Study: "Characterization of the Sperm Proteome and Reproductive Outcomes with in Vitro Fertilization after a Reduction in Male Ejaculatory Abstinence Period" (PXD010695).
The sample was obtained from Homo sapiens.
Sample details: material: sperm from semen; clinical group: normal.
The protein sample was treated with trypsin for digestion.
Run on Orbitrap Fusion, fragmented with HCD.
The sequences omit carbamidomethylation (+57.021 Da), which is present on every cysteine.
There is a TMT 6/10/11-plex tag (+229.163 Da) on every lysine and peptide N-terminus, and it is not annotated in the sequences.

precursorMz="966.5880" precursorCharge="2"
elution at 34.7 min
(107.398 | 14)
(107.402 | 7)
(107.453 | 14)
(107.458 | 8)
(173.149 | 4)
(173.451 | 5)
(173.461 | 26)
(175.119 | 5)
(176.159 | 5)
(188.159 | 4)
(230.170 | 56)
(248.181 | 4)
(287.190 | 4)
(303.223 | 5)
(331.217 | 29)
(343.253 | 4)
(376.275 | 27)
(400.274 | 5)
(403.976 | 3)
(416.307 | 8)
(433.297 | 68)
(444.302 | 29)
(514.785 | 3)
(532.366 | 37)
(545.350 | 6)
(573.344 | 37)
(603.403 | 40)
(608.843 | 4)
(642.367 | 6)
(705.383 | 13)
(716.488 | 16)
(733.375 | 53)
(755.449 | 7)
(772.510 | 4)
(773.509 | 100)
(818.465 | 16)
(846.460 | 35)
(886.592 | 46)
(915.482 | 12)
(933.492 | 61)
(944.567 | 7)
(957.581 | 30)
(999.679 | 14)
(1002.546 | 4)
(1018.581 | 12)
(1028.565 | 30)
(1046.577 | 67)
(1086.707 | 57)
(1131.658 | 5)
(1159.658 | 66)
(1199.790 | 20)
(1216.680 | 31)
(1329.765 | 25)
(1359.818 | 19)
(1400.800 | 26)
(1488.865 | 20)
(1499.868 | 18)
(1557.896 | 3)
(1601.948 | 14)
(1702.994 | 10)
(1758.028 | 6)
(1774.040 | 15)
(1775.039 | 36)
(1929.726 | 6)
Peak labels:
376.275  y1
433.297  y2
532.366  y3
603.403  y4
716.488  y5
773.509  y6
886.592  y7
999.679  y8
1086.707  y9
1199.790  y10
1359.818  y11
1488.865  y12
1601.948  y13
331.217  b1
444.302  b2
573.344  b3
733.375  b4
846.460  b5
933.492  b6
1046.577  b7
1159.658  b8
1216.680  b9
1329.765  b10
1400.800  b11
1499.868  b12
915.482  b6-H2O
1028.565  b7-H2O
303.223  a1
416.307  a2
545.350  a3
705.383  a4
818.465  a5
1018.581  a7
1131.658  a8
957.581  parent-H2O++
230.170  cleaved tag
Possible peptides:
1. TIECISLIGLAVGK: 0.99
Error: +4.3 ppm | Share of listed intensity explained: 84% | Backbone bonds with an ion: 13 of 13 | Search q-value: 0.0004 | From protein: Importin-5 (IPO5, O00410) | Protein's organism: Homo sapiens | Residues whose order the peaks leave open: none